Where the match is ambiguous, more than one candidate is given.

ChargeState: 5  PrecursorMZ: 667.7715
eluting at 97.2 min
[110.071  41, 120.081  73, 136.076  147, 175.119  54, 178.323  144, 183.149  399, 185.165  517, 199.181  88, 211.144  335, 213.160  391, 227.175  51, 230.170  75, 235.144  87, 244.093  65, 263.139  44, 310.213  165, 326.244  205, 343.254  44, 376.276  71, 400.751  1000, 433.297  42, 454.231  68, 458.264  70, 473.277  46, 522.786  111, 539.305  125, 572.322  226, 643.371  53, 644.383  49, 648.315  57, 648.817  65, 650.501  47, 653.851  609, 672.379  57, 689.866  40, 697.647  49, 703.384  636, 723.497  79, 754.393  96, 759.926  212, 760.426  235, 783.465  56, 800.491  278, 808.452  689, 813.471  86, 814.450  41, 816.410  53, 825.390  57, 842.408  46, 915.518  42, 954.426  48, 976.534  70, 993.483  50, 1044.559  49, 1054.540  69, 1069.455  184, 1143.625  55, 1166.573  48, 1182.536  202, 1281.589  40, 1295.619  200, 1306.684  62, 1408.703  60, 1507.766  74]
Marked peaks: 175.119 = y1 | 800.491 = y5 | 400.751 = y5^2 | 915.518 = y6 | 458.264 = y6^2 | 1044.559 = y7 | 522.786 = y7^2 | 1143.625 = y8 | 572.322 = y8^2 | 1306.684 = y9 | 653.851 = y9^2 | 703.384 = y10^2 | 759.926 = y11^2 | 808.452 = y12^2 | 539.305 = y12^3 | 213.160 = b2 | 326.244 = b3 | 689.866 = b12^2 | 1507.766 = b13 | 754.393 = b13^2 | 783.465 = y5-17 | 185.165 = a2 | 183.149 = int PL-28 | 199.181 = int LL-28 | 211.144 = int PL | 227.175 = int LL | 235.144 = int VY-28 | 244.093 = int NE | 263.139 = int VY | 310.213 = int LVP | 454.231 = int PLNE | 473.277 = int PLVY | 110.071 = immonium H | 120.081 = immonium F | 136.076 = immonium Y | 230.170 = whole tag | 760.426 = y11^2+i
Possible identities:
- IVLLDESFHPLNELVPLVYVEDPK[TMT6plex]GNR	0.99
Calculated monoisotopic mass: 3333.8176 Da
Intensity explained: 79%
Cleavages seen: 13 of 26
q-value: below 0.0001
Protein: Alpha-2-macroglobulin (A2M, Q7SIH1)
Residues: 148-174

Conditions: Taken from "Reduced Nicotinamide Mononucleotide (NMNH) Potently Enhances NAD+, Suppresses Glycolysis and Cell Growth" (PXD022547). Taxon: Homo sapiens. Recorded for this sample: material: cultured cells. Proteins were proteolysed with trypsin. Instrument: Orbitrap Fusion Lumos (fragmentation by HCD).